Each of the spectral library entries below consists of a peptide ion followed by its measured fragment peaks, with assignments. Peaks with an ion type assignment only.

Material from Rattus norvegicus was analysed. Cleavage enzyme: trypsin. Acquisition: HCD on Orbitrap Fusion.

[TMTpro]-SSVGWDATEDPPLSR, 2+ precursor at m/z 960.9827
- 175.119 = 8% <y1>
- 183.149 = 2% <internal PL-CO>
- 211.144 = 3% <internal PL>
- 298.176 = 3% <internal PLS>
- 305.214 = 5% <intact tag>
- 308.196 = 4% <internal PPL>
- 364.251 = 2% <a1>
- 375.235 = 2% <y3>
- 392.246 = 4% <b1>
- 395.229 = 3% <internal PPLS>
- 455.261 = 2% <y4-NH3>
- 461.268 = 2% <b2-H2O>
- 472.287 = 3% <y4>
- 479.279 = 6% <b2>
- 550.351 = 4% <a3>
- 551.330 = 11% <y5-H2O>
- 552.314 = 7% <y5-NH3>
- 569.340 = 100% <y5>
- 578.346 = 5% <b3>
- 635.368 = 4% <b4>
- 936.475 = 6% <b6>
- 1007.511 = 2% <b7>
- 1352.633 = 4% <b10>
Chance of being right: 99%

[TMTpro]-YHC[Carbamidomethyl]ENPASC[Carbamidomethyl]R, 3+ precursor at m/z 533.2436
- 158.092 = 13% <y1-NH3>
- 175.119 = 56% <y1>
- 290.080 = 12% <internal C[Carbamidomethyl]E>
- 295.639 = 15% <y5²⁺>
- 303.172 = 27% <b2²⁺>
- 305.215 = 18% <intact tag>
- 383.187 = 26% <b3²⁺>
- 422.182 = 17% <y3>
- 440.283 = 25% <a1>
- 447.708 = 12% <b4²⁺>
- 468.278 = 100% <b1>
- 493.219 = 18% <y4>
- 504.730 = 19% <b5²⁺>
- 565.727 = 12% <y9²⁺>
- 577.342 = 24% <a2>
- 590.271 = 91% <y5>
- 605.337 = 49% <b2>
- 687.289 = 11% <y6-NH3>
- 704.314 = 25% <y6>
- 833.356 = 18% <y7>
- 993.383 = 11% <y8>
Chance of being right: 99%

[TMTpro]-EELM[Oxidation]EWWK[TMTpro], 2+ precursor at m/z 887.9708
- 159.092 = 10% <W immonium>
- 305.214 = 32% <intact tag>
- 406.262 = 11% <a1>
- 434.257 = 40% <b1>
- 451.320 = 100% <y1>
- 535.303 = 8% <a2>
- 563.300 = 37% <b2>
- 637.400 = 34% <y2>
- 648.386 = 9% <a3>
- 676.383 = 15% <b3>
- 759.420 = 16% <b4-CH4SO>
- 823.477 = 13% <y3>
- 952.518 = 7% <y4>
- 1074.541 = 18% <b6-CH4SO>
Chance of being right: 99%